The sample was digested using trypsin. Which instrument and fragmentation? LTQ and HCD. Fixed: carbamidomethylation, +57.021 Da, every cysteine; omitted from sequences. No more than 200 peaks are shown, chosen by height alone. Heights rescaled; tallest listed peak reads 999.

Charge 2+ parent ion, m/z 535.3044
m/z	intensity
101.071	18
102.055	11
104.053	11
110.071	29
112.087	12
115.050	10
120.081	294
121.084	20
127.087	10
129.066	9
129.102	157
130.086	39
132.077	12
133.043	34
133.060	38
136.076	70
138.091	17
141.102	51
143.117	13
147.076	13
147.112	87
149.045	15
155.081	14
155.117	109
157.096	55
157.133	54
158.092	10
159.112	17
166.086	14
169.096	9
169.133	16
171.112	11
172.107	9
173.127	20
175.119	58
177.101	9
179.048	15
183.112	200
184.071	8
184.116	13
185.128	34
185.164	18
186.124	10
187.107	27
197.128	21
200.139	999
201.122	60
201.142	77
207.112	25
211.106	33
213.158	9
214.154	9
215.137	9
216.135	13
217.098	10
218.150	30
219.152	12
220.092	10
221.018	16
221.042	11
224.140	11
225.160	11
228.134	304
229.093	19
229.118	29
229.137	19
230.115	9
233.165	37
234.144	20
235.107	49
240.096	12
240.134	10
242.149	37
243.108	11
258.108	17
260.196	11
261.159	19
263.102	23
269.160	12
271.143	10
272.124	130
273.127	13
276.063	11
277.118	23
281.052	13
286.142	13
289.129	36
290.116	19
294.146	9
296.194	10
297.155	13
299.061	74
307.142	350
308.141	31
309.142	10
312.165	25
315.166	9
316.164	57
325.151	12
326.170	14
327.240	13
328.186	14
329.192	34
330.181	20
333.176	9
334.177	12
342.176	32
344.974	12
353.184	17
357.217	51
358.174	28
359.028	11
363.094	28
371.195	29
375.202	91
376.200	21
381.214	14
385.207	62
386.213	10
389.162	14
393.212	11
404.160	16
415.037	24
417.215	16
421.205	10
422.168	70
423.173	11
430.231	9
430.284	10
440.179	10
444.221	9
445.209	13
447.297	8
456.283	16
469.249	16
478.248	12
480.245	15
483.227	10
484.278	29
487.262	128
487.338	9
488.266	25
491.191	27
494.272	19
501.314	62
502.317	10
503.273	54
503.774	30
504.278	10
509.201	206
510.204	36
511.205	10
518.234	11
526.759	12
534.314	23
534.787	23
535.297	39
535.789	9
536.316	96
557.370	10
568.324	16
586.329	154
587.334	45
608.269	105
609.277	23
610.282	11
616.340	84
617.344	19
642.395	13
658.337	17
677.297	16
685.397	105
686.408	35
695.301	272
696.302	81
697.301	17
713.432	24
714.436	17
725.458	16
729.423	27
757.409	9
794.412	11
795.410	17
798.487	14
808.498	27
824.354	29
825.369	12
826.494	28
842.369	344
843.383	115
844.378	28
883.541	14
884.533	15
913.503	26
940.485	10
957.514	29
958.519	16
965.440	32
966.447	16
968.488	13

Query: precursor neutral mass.
Computed: 1068.594 Da. Method: (m/z − 1.00728) × 2.

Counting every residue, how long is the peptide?
11 amino acid residues.

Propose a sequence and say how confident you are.
GVDIVVGTPGR
Confidence in the match: 0.99

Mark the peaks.
112.087 is imm(R-NH3), 129.102 is a(2), 157.096 is b(2), 158.092 is y(1)-NH3, 175.119 is y(1), 272.124 is b(3), 273.127 is b(3) M+1, 312.165 is y(3)-NH3, 329.192 is y(3), 385.207 is b(4), 386.213 is b(4) M+1, 456.283 is a(5), 469.249 is y(5)-H2O, 484.278 is b(5), 487.262 is y(5), 488.266 is y(5) M+1, 568.324 is y(6)-H2O, 586.329 is y(6), 587.334 is y(6) M+1, 685.397 is y(7), 798.487 is y(8), 913.503 is y(9)
Probably co-isolated: NLFSVSDCK [z=2] - 147.112 is y(1), 228.134 is b(2), 307.142 is y(2), 375.202 is b(3), 422.168 is y(3), 509.201 is y(4), 608.269 is y(5), 695.301 is y(6), 842.369 is y(7)